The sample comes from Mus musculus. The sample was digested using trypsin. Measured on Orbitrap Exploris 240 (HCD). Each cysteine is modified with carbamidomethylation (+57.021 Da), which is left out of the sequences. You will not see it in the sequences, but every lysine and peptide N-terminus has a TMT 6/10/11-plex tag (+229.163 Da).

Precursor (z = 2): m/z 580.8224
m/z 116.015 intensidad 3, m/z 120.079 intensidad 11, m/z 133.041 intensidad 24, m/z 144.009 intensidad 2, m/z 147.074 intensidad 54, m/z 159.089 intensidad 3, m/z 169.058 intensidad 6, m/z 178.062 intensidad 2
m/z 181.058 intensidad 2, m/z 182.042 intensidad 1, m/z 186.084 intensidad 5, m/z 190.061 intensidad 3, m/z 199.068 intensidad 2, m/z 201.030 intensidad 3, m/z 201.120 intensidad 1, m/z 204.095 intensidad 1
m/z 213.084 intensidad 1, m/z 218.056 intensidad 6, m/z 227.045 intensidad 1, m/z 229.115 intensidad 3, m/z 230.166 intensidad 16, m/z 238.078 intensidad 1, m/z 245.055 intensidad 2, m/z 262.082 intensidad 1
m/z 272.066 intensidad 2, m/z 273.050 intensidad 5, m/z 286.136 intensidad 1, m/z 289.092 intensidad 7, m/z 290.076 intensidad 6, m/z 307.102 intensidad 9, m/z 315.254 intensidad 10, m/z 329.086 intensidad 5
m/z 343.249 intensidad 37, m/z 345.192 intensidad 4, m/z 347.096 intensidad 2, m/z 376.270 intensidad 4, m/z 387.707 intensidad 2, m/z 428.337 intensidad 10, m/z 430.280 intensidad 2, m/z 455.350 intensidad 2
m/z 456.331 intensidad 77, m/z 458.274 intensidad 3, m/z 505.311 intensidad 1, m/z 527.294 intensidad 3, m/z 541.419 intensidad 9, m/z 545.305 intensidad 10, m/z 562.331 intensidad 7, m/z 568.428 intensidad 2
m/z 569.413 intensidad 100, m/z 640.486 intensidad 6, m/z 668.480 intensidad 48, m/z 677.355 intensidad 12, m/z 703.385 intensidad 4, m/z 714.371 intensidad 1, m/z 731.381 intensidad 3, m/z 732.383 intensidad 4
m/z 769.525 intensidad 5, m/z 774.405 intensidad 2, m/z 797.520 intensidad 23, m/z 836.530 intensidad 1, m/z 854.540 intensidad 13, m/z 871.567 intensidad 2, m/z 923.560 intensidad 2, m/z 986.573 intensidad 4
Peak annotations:
569.413: b3
456.331: b2
147.074: y1
668.480: b4
343.249: b1
133.041: imm. C(cam)
797.520: b5
230.166: intact tag
854.540: b6
315.254: a1
428.337: a2
307.102: y2
541.419: a3
289.092: y2-H2O
640.486: a4
218.056: internal GC
290.076: y2-NH3
769.525: a5
229.115: internal VE
190.061: internal GC-CO
347.096: y3-NH3
286.136: internal VEG
836.530: b6-H2O
201.120: internal VE-CO
Sequence: LIIVEGCQ
Match confidence: confident
Lower-ranked matches: none in contention
Formula: C48[13C]4H90N11[15N]O15S | Cleavages seen: 7 of 7 | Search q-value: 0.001 | Peptide ends: one end was not made by the enzyme | Stretches of unproven order: none